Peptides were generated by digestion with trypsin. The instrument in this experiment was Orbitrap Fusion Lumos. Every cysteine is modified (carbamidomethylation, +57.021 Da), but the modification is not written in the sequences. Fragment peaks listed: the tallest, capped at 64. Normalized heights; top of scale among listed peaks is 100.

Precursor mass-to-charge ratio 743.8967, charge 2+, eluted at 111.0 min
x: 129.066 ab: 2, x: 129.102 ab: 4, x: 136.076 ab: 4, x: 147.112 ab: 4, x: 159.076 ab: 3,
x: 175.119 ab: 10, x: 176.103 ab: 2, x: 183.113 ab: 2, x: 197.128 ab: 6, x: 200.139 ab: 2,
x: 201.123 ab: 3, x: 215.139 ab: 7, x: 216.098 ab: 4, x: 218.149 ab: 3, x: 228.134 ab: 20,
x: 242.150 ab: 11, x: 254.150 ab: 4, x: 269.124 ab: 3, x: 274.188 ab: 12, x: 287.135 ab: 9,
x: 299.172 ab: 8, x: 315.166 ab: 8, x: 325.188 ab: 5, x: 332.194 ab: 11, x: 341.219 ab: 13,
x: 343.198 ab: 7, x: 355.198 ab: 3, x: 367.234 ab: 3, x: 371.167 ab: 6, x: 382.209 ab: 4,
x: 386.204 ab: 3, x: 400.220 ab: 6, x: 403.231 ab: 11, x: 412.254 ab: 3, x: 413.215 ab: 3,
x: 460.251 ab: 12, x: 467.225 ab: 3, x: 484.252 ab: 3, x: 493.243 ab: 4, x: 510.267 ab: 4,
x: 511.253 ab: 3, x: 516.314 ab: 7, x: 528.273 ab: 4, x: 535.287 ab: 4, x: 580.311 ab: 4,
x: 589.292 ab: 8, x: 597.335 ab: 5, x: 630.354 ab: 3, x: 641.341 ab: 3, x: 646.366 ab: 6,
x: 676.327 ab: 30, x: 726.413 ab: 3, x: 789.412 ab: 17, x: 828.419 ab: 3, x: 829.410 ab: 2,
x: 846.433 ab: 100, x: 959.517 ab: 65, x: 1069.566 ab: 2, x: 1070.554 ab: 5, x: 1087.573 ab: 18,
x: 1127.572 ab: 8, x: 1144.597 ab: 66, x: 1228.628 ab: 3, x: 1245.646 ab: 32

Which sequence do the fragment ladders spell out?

For precursor m/z 743.8967 and charge 2+: neutral mass 1485.779 Da.

y ions, from the C-terminus, starting at water plus a proton (19.018):
y1 175.119: +156.101 = R
y2 274.188: +99.069 = V
y3 403.231: +129.043 = E
y4 460.251: +57.020 = G
y5 589.292: +129.041 = E
y6 676.327: +87.035 = S
y7 789.412: +113.085 = L/I
y8 846.433: +57.021 = G
y9 959.517: +113.084 = L/I
y10 1087.573: +128.056 = Q
y11 1144.597: +57.024 = G
y12 1245.646: +101.049 = T
Remainder from the last y ion to MH+: 241.14 = perhaps L/I + Q (order unknown)

The b-ion series, read from the N-terminus, with a start of 1.007 (one proton):
b? 129.066: +128.059 = perhaps Q, or A + G (order unknown)
b? 242.150: +113.084 = L/I
b? 343.198: +101.048 = T
b? 400.220: +57.022 = G
b? 528.273: +128.053 = Q

From these steps alone: {128.059}LTGQLGLSEGEVR. Each L may be isoleucine.

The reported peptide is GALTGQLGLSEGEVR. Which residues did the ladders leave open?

128.059 Da is GA, whose residues add up to 128.059.
Its calculated mass is 1485.779 Da, and the precursor gives 1485.779.

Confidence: secure
Fragment ions: 129.066 -> b2, 159.076 -> internal-TG, 175.119 -> y1, 183.113 -> internal-LS-H2O, 197.128 -> internal-LT-H2O, 201.123 -> internal-LS, 215.139 -> internal-LT, 242.150 -> b3, 269.124 -> internal-TGQ-H2O, 274.188 -> y2, 287.135 -> internal-TGQ, 299.172 -> internal-GQL, 325.188 -> b4-H2O, 343.198 -> b4, 382.209 -> b5-H2O, 386.204 -> y3-NH3, 400.220 -> b5, 403.231 -> y3, 412.254 -> internal-QLGL, 460.251 -> y4, 510.267 -> b6-H2O, 511.253 -> b6-NH3, 528.273 -> b6, 535.287 -> y10-H2O²⁺, 589.292 -> y5, 676.327 -> y6, 789.412 -> y7, 828.419 -> y8-H2O, 829.410 -> y8-NH3, 846.433 -> y8, 959.517 -> y9, 1069.566 -> y10-H2O, 1070.554 -> y10-NH3, 1087.573 -> y10, 1127.572 -> y11-NH3, 1144.597 -> y11, 1228.628 -> y12-NH3, 1245.646 -> y12